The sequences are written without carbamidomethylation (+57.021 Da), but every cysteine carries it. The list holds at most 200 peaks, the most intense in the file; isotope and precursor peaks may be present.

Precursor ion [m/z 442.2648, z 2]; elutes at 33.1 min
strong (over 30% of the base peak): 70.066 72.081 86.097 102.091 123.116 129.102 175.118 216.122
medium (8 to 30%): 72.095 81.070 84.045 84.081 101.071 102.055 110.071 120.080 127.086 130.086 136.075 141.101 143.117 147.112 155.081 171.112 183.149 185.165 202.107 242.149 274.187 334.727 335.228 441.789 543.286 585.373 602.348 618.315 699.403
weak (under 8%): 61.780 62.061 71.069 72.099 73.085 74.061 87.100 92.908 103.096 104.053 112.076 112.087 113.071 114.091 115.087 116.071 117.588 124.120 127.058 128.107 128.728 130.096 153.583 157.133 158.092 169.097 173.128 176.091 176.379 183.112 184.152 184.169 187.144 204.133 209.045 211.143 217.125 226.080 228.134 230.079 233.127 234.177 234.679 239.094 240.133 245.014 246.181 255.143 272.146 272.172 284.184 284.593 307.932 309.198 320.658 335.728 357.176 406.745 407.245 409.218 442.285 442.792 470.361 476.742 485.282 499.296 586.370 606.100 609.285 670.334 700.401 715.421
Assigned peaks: Imm-P 70.066 | Imm-P 13C 71.069 | Imm-V 72.081 | Imm-V 13C 73.085 | Imm-Q-NH3 84.045 | Imm-K-NH3 84.081 | Imm-L/I 86.097 | Imm-L/I 13C 87.100 | Imm-Q 101.071 | y1-H2O 129.102 | y1-NH3 130.086 | a2 141.101 | y1 147.112 | b2 169.097 | y2 246.181 | internal DIQ 357.176 | y7++ 406.745 | y7++ 13C 407.245 | y5 602.348
Possible sequences:
#1 APIDIQVK: probable
Modified residues: none
Calculated monoisotopic mass: 882.5175 Da
Precursor error: -2.7 ppm
Matched intensity: 35%
Bond coverage: 5 of 7
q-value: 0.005
Source protein: RND-type permease AcrB (acrB, A0A0K2GAM3)
Organism: Nitrospira moscoviensis
Observed mass: 882.515 Da
Order not fixed by the main ion series: D4-Q6

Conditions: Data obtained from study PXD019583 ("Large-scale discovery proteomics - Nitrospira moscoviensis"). Sample from Nitrospira moscoviensis. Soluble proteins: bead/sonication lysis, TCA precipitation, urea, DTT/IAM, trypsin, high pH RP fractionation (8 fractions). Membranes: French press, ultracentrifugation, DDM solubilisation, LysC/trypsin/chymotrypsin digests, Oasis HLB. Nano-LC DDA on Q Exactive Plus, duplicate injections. Enzyme: trypsin.